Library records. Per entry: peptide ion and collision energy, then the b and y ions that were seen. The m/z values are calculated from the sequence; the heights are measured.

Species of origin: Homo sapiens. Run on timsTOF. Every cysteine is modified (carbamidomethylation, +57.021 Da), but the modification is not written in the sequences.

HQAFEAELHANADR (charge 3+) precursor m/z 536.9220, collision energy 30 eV
266.12 435 b2
337.16 490 b3
342.16 415 y6 2+
342.66 480 b6 2+
361.18 375 y3
398.71 310 y7 2+
463.23 515 y8 2+
475.23 290 y4
484.23 280 b4
498.75 425 y9 2+
546.26 999 y5
563.27 405 y10 2+
613.27 300 b5
636.80 200 y11 2+
672.32 255 y12 2+
683.32 320 y6
684.31 245 b6
736.35 335 y13 2+
796.41 255 y7
813.35 515 b7
925.45 50 y8
926.44 130 b8
996.49 235 y9
1063.50 280 b9
1125.53 115 y10

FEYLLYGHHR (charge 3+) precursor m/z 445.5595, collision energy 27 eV
312.18 477 y2
391.71 633 y6 2+
506.26 666 y4
669.32 999 y5
782.41 599 y6
895.49 228 y7

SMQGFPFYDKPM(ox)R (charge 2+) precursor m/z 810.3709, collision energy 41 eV
404.16 697 b4
547.30 522 y4
551.23 999 b5
662.33 422 y5
825.39 907 y6
972.46 202 y7
1069.51 752 y8

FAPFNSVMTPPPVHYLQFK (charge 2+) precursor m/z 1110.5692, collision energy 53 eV
316.17 787 b3
577.28 588 b5
698.39 999 y5
835.45 823 y6
995.47 764 b9
1128.62 470 y9
1225.67 470 y10
1457.76 106 y12